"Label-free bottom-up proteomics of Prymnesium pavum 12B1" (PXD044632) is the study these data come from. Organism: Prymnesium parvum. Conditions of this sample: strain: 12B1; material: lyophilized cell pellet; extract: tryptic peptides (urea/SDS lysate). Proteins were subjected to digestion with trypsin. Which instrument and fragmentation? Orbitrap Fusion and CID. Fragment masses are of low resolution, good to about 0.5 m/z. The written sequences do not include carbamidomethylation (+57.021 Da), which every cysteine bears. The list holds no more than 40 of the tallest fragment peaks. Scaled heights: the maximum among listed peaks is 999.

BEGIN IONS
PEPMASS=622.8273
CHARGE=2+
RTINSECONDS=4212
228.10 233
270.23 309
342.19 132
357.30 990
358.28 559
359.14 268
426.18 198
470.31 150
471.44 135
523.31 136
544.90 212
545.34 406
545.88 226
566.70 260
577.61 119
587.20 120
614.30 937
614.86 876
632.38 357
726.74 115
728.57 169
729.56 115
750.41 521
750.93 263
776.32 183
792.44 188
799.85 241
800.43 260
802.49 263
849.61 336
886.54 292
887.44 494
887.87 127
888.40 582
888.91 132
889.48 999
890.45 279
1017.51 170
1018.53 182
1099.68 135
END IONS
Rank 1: GVAMGTEEIPIK, confident
PTMs: none
Formula: C54H93N13O18S
Precursor mass error: -6.6 ppm
Explained intensity: 31%
Protein match: S1 motif domain-containing protein (AB1Y20_001434, A0AB34KBN9)
Taxon: Prymnesium parvum
Measured neutral mass: 1243.640 Da
Order not shown by the fragments: G1-V2, G5-E8, P10-K12
Peak assignments:
ion	m/z
y3	357.30
y4	470.31
y8	886.54
y9	1017.51
y10(2+)	544.90
b3	228.10
b4	359.14
b9	888.40
b4-17	342.19
precursor-18(2+)	614.30